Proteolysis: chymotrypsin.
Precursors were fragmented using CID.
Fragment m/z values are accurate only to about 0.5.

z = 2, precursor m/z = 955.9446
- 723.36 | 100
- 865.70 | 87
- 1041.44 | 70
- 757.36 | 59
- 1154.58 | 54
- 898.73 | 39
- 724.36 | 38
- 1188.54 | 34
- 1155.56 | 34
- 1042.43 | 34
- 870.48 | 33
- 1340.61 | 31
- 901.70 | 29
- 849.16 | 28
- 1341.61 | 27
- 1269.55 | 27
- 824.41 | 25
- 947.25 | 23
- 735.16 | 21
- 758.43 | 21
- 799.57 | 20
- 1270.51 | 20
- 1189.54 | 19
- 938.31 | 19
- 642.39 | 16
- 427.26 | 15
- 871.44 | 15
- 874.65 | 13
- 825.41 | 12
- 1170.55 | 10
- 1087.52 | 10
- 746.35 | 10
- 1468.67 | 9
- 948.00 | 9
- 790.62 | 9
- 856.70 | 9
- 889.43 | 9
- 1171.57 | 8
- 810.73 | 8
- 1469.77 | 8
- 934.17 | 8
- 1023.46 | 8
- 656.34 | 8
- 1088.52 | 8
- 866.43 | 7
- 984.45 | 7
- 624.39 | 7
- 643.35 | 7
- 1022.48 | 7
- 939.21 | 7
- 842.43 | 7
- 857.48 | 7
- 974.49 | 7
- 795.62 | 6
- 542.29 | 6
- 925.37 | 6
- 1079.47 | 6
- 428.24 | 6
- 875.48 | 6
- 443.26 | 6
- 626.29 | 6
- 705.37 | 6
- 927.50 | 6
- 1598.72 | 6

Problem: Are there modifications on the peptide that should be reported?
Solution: Yes. Reportable: carbamidomethylation on C10.

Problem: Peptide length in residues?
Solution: The peptide has 18 residues.

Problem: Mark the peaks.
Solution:
- 626.29: y_6
- 723.36: y_7
- 824.41: y_8
- 984.45: y_9
- 1041.44: y_10
- 1154.58: y_11
- 1269.55: y_12
- 1340.61: y_13
- 1468.67: y_14
- 799.57: y_15++
- 849.16: y_16++
- 898.73: y_17++
- 443.26: b_4
- 642.39: b_6
- 757.36: b_7
- 870.48: b_8
- 927.50: b_9
- 1087.52: b_10
- 1188.54: b_11
- 865.70: b_17++
- 705.37: y_7-H2O
- 1023.46: y_10-H2O
- 790.62: y_15-H2O++
- 889.43: y_17-H2O++
- 624.39: b_6-H2O
- 1170.55: b_11-H2O
- 842.43: a_8
- 735.16: y_14++ or b_15-H2O++
- 947.25: parent-H2O++
- 643.35: b_6 M+1
- 724.36: y_7 M+1
- 758.43: b_7 M+1
- 825.41: y_8 M+1
- 871.44: b_8 M+1
- 1042.43: y_10 M+1
- 1088.52: b_10 M+1
- 1155.56: y_11 M+1
- 1189.54: b_11 M+1
- 1270.51: y_12 M+1
- 1341.61: y_13 M+1

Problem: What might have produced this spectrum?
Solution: DVVEKADIGC(+57.02)TPGSGKDY
Confidence in the match: 0.99
Competing matches: n/a